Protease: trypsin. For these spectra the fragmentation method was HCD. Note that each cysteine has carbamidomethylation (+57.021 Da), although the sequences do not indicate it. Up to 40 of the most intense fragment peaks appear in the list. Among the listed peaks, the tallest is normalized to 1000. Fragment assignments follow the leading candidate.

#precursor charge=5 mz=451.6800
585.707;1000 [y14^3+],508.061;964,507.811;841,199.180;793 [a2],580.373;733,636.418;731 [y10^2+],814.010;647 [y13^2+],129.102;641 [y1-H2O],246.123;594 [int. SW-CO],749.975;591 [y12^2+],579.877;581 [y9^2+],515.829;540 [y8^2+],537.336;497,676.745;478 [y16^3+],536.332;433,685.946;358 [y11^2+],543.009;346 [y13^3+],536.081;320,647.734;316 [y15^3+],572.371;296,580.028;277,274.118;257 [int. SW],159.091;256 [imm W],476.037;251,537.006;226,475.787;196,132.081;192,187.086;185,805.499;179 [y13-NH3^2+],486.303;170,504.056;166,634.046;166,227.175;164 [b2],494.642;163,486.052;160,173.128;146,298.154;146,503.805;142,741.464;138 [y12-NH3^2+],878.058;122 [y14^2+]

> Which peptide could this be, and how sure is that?
LLSWKQQVLKLLRTFPRK (prob. 90%)